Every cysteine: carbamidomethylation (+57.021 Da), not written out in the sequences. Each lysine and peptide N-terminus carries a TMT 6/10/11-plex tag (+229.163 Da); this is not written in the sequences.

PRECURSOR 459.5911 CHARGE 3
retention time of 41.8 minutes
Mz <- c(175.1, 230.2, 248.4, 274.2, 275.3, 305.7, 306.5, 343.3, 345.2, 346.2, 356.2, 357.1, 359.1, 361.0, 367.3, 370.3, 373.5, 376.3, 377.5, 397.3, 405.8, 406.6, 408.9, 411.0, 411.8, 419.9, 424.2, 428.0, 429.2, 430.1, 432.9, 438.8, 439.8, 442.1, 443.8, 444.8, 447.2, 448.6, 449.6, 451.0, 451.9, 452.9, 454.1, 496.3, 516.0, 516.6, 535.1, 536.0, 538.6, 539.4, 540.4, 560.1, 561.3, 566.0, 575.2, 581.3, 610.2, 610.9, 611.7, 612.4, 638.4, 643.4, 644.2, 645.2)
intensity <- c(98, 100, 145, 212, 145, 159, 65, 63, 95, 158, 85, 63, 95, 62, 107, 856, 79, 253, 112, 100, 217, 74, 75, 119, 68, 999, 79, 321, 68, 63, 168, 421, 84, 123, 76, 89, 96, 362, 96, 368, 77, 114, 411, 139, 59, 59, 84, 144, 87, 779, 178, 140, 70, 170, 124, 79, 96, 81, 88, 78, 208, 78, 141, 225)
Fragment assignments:
y1 +K	376.3
y2 +Y	539.4
y3 +V	638.4
b1 +E	359.1
b2 +H	496.3
b3 +N	610.2
b3²⁺	305.7
b4²⁺ +E	370.3
b5²⁺ +V	419.9
y2 iso1	540.4
Match: EHNEVYK (99%)
Modifications: only the fixed ones | Chemical formula: C56[13C]8H99N13[15N]2O18 | Monoisotopic mass: 1375.7502 Da | Precursor error: +1.0 ppm | Bond coverage: 6 of 6 | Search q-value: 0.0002 | From protein: LUC7 related protein (PAPYR_3621, A0ABQ8UQB8) | Residues: 99-105 | Organism: Paratrimastix pyriformis | Observed mass: 1375.751 Da

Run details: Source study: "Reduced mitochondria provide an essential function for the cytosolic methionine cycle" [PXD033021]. Derived from Paratrimastix pyriformis. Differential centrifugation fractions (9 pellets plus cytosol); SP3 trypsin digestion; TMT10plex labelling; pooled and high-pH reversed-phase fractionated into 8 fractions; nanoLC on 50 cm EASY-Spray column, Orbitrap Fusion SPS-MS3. Conditions of this sample: material: cells; tmt channels: differential centrifugation subcellular fractions (LOPIT). Digestion of the proteins employed trypsin. Setup: Orbitrap Fusion, CID. Fragment m/z values are accurate only to about 0.5.